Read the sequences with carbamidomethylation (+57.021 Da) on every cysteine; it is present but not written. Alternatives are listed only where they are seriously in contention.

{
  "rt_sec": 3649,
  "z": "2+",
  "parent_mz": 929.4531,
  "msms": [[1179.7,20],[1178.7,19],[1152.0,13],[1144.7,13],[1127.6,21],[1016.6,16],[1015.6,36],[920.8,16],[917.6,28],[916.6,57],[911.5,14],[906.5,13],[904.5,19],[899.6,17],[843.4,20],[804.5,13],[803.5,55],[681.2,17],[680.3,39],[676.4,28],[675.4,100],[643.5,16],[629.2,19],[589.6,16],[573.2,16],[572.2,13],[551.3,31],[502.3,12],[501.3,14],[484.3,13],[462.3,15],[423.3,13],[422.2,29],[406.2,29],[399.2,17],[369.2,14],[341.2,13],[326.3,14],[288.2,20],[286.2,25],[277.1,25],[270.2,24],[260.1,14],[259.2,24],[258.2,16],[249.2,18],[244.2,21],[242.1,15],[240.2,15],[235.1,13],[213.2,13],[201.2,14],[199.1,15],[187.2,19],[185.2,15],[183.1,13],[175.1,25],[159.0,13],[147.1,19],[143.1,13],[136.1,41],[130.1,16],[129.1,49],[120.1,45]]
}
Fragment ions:
- 120.1: F immonium
- 136.1: Y immonium
- 175.1: y1
- 244.2: y2-H2O
- 258.2: b2-NH3
- 406.2: y4
- 422.2: b3
- 551.3: b4
- 675.4: y7
- 676.4: y7 iso1
- 680.3: b5
- 681.2: b5 iso1
- 803.5: y8
- 804.5: y8 iso1
- 843.4: b6
- 899.6: y9-NH3
- 916.6: y9
- 917.6: y9 iso1
- 920.8: parent-H2O^2+
- 1015.6: y10
- 1016.6: y10 iso1
- 1178.7: y11
Peptide matches:
1) (-17.03)-QYFEEYVLKPATSGSR [99%]
Calculated monoisotopic mass: 1856.8945 Da; Intensity explained: 50%; Cleavages seen: 9 of 15; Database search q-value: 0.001; From protein: AAA+ ATPase domain-containing protein (A0A913Y9F2); Species: Exaiptasia diaphana; Precursor neutral mass: 1856.892 Da; Residues the ladder does not order: Q1-F3, P10-T12, S13-S15

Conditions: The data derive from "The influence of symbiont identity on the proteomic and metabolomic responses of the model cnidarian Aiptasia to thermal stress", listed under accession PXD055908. The sample under study is from Exaiptasia diaphana. The sample: material: host tissue fraction (symbionts removed). Digest: trypsin. Tandem mass spectra were obtained on Orbitrap Fusion Lumos by means of HCD fragmentation. MS2 resolution: low (0.5 m/z tolerance).